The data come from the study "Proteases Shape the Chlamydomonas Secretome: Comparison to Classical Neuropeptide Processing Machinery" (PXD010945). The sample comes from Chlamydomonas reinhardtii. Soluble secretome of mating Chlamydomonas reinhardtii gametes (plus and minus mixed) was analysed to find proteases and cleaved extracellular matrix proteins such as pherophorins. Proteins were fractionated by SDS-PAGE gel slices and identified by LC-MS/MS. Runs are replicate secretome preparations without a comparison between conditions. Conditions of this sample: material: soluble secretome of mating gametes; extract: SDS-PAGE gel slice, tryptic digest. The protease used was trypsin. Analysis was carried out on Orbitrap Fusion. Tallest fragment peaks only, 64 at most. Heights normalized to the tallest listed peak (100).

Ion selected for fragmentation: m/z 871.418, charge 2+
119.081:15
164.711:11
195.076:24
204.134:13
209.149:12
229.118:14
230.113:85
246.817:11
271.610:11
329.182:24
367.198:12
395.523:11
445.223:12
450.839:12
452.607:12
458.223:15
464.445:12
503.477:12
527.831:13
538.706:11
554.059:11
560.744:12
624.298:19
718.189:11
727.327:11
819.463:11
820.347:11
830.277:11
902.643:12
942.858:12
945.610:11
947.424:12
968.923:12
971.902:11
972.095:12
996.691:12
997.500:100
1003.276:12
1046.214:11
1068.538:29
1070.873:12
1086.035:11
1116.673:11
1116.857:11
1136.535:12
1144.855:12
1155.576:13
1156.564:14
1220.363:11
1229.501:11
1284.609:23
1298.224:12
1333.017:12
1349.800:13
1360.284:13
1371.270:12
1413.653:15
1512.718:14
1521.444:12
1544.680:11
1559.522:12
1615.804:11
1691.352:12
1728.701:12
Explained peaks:
997.500,y8
230.113,b2
1068.538,y9
329.182,b3
1284.609,y11
624.298,y5
458.223,b4
1413.653,y12
1512.718,y13
204.134,y2
1155.576,y10
367.198,y3
727.327,b7-H2O
Peptide: TQVEESAPYIEQYGK
How sure: 99%
Theoretical neutral mass: 1740.8206 Da
Intensity explained: 38%
Bonds covered: 9 of 14
Organism: Chlamydomonas reinhardtii
Precursor neutral mass: 1740.821 Da
Stretches of unproven order: T1-Q2, P8-I10, E11-Q12, G14-K15